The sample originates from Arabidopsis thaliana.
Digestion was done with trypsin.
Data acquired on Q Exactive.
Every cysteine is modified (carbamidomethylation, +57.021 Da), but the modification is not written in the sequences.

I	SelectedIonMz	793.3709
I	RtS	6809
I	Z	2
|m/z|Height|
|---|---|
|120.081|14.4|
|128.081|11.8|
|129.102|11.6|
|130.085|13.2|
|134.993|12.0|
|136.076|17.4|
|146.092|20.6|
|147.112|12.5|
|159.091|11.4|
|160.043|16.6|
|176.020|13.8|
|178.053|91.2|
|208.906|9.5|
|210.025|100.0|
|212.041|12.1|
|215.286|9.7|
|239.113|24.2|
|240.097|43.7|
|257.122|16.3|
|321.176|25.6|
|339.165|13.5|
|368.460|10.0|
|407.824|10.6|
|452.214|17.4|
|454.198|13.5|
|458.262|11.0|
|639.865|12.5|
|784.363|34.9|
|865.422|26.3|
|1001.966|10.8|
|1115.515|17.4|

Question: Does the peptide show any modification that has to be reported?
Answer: Modifications to report: none.

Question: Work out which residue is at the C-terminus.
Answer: K, lysine.

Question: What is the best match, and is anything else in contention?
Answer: QQVDSYWNLMSSK
Match probability: 99%

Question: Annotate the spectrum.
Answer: 147.112: y1, 321.176: y3, 452.214: y4, 865.422: y7, 1115.515: y9, 257.122: b2, 129.102: y1-18, 130.085: y1-17, 239.113: b2-18, 240.097: b2-17, 339.165: b3-17, 784.363: parent-18(2+), 136.076: immonium Y, 159.091: immonium W

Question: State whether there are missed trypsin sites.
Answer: Zero.

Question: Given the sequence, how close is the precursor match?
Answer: The deviation from the calculated m/z of 793.3694 is +1.9 ppm.